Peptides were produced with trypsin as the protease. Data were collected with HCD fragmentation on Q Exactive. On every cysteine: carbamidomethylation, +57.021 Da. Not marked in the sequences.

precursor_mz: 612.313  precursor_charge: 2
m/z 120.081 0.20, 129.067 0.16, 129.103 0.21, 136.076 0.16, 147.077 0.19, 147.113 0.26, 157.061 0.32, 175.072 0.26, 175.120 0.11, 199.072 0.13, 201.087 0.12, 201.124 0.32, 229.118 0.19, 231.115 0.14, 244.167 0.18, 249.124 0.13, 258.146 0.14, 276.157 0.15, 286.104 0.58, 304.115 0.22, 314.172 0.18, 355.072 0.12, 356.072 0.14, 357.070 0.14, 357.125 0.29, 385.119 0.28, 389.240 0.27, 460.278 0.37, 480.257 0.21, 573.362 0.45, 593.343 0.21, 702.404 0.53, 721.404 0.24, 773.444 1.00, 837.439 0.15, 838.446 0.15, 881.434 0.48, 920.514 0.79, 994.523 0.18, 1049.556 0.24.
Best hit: SSEFAELALEK [99%]
Molecular formula: C54H86N12O20 | Calculated mass: 1222.6081 Da | Matched intensity: 61% | Cleavages seen: 9 of 10
Annotation: y1 = 147.113, y2 = 276.157, y3 = 389.240, y4 = 460.278, y5 = 573.362, y6 = 702.404, y7 = 773.444, y8 = 920.514, y9 = 1049.556, b2 = 175.072, b3 = 304.115, y1-H2O = 129.103, y2-H2O = 258.146, b2-H2O = 157.061, b3-H2O = 286.104, a2 = 147.077, int. AE = 201.087, int. AEL = 314.172, immonium F = 120.081
Looks chimeric with: DIICQIAYAR [z=2] - y1 = 175.120, b2 = 229.118, y4 = 480.257, y5 = 593.343, y6 = 721.404, y7 = 881.434, y8 = 994.523